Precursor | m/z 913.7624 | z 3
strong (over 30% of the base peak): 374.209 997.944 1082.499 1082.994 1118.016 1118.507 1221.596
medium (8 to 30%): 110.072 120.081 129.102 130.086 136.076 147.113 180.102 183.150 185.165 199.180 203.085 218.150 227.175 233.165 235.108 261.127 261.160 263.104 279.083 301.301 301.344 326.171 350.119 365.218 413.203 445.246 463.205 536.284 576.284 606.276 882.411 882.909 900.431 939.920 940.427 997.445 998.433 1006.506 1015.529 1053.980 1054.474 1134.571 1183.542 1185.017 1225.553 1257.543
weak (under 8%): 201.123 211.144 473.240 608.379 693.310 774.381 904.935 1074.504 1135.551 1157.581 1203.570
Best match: LLM(ox)MAGIDDCYTSARGCTATLGNFAK - 0.90
Modifications: oxidation on M3
Precursor mass error: +4.3 ppm
Measured neutral mass: 2738.265 Da
Explained peaks:
1082.994  y21(2+) iso1
1082.499  y21(2+)
997.944  y19(2+) iso1
1118.016  y22(2+)
374.209  b3
1221.596  y12-NH3
1183.542  y23(2+)
120.081  immonium F
997.445  y19(2+)
199.180  a2
227.175  b2
1054.474  y20(2+) iso1
147.113  y1
882.909  y17(2+) iso1
350.119  int. M(ox)MA
129.102  y1-H2O
940.427  y18(2+) iso1
536.284  y5
1053.980  y20(2+)
882.411  y17(2+)
136.076  immonium Y
218.150  y2
939.920  y18(2+)
463.205  int. LM(ox)MA
130.086  y1-NH3
365.218  y3
576.284  b5
201.123  y2-NH3

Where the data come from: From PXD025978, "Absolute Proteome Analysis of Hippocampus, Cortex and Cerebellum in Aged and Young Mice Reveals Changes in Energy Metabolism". The sample derives from Mus musculus. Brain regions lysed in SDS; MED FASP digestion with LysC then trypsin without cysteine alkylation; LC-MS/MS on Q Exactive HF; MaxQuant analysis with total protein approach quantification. Recorded for this sample: strain: C57BL/10J; extract: SDS lysate, MED FASP LysC and trypsin digest. The peptides come from proteins digested with trypsin. Instrument = Q Exactive HF; fragmentation = HCD.